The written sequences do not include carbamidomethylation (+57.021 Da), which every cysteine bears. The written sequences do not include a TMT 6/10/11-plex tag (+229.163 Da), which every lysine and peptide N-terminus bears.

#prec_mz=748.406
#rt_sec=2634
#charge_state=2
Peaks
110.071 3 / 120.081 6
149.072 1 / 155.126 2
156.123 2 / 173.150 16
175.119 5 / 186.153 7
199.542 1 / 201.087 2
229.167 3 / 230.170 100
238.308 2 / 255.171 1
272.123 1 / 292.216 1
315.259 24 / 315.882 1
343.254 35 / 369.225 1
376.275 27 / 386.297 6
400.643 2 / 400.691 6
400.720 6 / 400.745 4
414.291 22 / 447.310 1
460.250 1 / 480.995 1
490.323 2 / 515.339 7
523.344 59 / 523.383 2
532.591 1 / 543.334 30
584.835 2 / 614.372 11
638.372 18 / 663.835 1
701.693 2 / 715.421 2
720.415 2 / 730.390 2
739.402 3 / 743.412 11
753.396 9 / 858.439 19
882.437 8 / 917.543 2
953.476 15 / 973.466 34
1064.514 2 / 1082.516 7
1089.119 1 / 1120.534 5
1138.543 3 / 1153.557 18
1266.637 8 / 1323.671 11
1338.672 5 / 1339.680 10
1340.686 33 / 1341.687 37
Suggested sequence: LAEAEDDFK (99%)
Calculated mass: 1494.7972 Da | Matched intensity: 71% | Species: Rattus norvegicus | Observed mass: 1494.797 Da | Order taken from the database: none
Ion assignments: 120.081 F immonium | 201.087 int AE | 230.170 cleaved tag | 272.123 int AEA | 315.259 a1 | 343.254 b1 | 376.275 y1 | 386.297 a2 | 414.291 b2 | 515.339 a3 | 523.344 y2 | 543.334 b3 | 614.372 b4 | 638.372 y3 | 715.421 a5 | 739.402 precursor-H2O²⁺ | 743.412 b5 | 753.396 y4 | 858.439 b6 | 882.437 y5 | 953.476 y6 | 973.466 b7 | 1064.514 y7-H2O | 1082.516 y7 | 1120.534 b8 | 1153.557 y8

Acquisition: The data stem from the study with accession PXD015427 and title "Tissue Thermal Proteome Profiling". organism=Rattus norvegicus. Protein cleavage by trypsin. The fragmentation method was HCD, and the measurements were made on Q Exactive.